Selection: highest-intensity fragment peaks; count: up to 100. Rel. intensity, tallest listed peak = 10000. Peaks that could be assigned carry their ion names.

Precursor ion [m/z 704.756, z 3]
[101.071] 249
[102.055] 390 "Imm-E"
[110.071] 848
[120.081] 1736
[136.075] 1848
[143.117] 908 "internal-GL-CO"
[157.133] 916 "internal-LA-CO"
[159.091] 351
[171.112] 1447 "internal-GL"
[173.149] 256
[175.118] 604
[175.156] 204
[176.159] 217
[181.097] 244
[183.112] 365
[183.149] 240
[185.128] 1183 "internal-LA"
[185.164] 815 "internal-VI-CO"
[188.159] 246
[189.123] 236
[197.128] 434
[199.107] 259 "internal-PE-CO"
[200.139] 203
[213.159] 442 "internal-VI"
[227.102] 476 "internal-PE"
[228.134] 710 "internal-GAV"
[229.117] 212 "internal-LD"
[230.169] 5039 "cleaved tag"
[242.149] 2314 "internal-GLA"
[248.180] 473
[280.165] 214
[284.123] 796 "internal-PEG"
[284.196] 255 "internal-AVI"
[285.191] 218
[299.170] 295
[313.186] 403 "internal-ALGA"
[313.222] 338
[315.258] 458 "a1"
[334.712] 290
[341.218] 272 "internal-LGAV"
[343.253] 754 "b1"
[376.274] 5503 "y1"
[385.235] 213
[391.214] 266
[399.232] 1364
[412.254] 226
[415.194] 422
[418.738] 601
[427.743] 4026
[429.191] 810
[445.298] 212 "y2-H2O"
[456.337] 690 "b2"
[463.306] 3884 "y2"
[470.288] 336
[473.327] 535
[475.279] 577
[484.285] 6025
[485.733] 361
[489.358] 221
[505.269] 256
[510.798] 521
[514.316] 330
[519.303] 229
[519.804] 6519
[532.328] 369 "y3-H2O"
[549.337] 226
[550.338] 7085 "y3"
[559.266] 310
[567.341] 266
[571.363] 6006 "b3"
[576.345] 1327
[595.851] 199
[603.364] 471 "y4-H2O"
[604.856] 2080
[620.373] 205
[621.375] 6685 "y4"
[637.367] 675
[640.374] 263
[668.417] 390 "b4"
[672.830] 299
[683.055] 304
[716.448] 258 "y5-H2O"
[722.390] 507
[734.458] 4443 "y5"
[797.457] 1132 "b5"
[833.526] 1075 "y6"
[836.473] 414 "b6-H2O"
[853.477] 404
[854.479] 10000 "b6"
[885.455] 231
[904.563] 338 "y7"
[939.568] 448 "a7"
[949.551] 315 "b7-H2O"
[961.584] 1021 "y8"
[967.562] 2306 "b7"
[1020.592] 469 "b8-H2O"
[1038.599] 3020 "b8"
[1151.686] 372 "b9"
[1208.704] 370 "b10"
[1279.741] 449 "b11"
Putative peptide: (+229.16)-ILDPEGLALGAVIASSK(+229.16), 99%
PTMs: a TMT 6/10/11-plex tag on the N-terminus and a TMT 6/10/11-plex tag on K17 | Matched intensity: 65% | Cleavages seen: 16 of 16 | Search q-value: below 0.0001 | From protein: pre-rRNA 2'-O-ribose RNA methyltransferase FTSJ3 (Ftsj3, Q9DBE9) | Residues: 653-669 | Organism: Mus musculus | Precursor neutral mass: 2111.246 Da

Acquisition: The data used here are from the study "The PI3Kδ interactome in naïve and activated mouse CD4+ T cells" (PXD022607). Source species: Mus musculus. The protease used was trypsin. Mass spectrometer Q Exactive Plus, fragmentation HCD.